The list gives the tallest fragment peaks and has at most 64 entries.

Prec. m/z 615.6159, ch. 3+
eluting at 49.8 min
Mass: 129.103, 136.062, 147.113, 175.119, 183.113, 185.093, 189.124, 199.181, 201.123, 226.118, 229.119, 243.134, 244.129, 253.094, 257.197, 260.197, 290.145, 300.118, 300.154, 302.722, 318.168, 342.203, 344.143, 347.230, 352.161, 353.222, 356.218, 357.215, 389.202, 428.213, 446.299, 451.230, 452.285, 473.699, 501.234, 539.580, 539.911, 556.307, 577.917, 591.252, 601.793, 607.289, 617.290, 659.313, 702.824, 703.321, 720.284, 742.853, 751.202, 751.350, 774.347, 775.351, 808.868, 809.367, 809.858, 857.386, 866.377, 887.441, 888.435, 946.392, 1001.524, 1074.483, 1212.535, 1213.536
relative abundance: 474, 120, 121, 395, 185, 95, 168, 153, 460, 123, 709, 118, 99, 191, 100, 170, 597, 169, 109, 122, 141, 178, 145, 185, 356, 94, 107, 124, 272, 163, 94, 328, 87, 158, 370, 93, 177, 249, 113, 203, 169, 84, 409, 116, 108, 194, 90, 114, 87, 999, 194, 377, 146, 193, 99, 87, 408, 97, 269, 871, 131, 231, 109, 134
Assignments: 175.119 (y(1)) | 290.145 (y(2)) | 591.252 (y(4)) | 946.392 (y(7)) | 473.699 (y(7)^2+) | 1074.483 (y(8)) | 601.793 (y(9)^2+) | 659.313 (y(10)^2+) | 702.824 (y(11)^2+) | 751.350 (y(12)^2+) | 501.234 (y(12)^3+) | 808.868 (y(13)^2+) | 539.580 (y(13)^3+) | 866.377 (y(14)^2+) | 577.917 (y(14)^3+) | 229.119 (b(2)) | 344.143 (b(3)) | 201.123 (a(2)) | 185.093 (internal PS) | 244.129 (internal DK) | 257.197 (internal KK) | 300.118 (internal DPS) | 428.213 (internal PSDK) | 556.307 (internal PSDKK) | 539.911 (y(13)^3+ isotope) | 809.367 (y(13)^2+ isotope) | 809.858 (y(13)^2+ 2nd isotope)
Rank 1: IDDPSDKKPEEWDDR, confident, 99%
Mods: none; Elemental formula: C78H117N21O31; Theoretical neutral mass: 1843.8224 Da; Backbone bonds with an ion: 11 of 14; Protein: Calmegin (Clgn, P52194); Protein positions: 267-281; Order not fixed by the main ion series: P9-E11, W12-D13

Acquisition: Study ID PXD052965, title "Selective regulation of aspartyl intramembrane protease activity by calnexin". Species of origin: Mus musculus. Protein cleavage by trypsin. Mass spectrometer used: Q Exactive HF.